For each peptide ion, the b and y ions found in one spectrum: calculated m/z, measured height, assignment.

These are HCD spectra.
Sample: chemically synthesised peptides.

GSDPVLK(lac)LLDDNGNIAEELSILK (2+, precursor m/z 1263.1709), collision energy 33
147.113 | 27% y(1)
260.197 | 54% y(2)
357.140 | 51% b(4)
373.281 | 18% y(3)
456.209 | 68% b(5)
460.313 | 72% y(4)
569.293 | 85% b(6)
573.397 | 43% y(5)
702.440 | 55% y(6)
769.409 | 100% b(7)
831.482 | 39% y(7)
882.493 | 60% b(8)
902.519 | 80% y(8)
995.577 | 18% b(9)
1015.603 | 18% y(9)
1186.668 | 24% y(11)
1300.711 | 36% y(12)
1415.738 | 40% y(13)
1530.765 | 56% y(14)
1643.849 | 40% y(15)
1756.933 | 31% y(16)
1957.049 | 14% y(17)

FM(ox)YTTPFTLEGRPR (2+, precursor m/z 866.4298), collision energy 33
175.119 | 27% y(1)
272.172 | 31% y(2)
295.111 | 43% b(2)
458.174 | 11% b(3)
485.294 | 42% y(4)
536.799 | 51% y(9)++
587.322 | 32% y(10)++
614.337 | 9% y(5)
637.846 | 15% y(11)++
719.378 | 27% y(12)++
727.421 | 6% y(6)
757.323 | 19% b(6)
792.896 | 5% y(13)++
828.469 | 8% y(7)
975.537 | 7% y(8)
1072.590 | 100% y(9)
1173.637 | 22% y(10)
1274.685 | 19% y(11)
1437.749 | 14% y(12)

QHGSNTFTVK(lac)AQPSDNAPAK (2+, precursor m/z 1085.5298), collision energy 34
147.113 | 26% y(1)
266.125 | 18% b(2)
315.203 | 97% y(3)
386.240 | 20% y(4)
500.283 | 28% y(5)
799.394 | 100% y(8)
972.453 | 21% b(9)
998.490 | 28% y(10)
1198.606 | 31% y(11)
1297.675 | 16% y(12)